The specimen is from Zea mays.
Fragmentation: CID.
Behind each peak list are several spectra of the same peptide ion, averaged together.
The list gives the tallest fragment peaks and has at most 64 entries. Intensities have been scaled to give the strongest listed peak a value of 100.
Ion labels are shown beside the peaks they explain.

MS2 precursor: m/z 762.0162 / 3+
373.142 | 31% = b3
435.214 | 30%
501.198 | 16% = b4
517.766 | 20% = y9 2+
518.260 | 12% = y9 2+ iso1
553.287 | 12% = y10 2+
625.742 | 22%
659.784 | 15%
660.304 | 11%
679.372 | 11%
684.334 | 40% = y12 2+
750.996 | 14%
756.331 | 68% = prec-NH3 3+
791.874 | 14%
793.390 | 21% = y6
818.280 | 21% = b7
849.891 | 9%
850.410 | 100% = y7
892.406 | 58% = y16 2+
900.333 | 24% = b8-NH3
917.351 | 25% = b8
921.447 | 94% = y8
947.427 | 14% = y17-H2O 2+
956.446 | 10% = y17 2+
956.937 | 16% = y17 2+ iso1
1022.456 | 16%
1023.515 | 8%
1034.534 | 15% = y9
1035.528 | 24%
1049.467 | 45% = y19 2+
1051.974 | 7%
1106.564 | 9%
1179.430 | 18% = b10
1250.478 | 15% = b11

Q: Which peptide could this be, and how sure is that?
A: WGEQSDDVFDALAGDFMKPR
Reliability: 0.99
Alternative assignments: none

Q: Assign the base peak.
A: Identity of m/z 850.410: y7 - the last 7 residues (GDFMKPR), charge 1+.

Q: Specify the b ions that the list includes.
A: b3, b4, b7, b8, b10 and b11.

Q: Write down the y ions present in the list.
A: y6, y7, y8, y9, y10, y12, y16, y17 and y19.

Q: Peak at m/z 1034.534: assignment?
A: What appears at m/z 1034.534 is y9, namely the last 9 residues (LAGDFMKPR), charge 1+.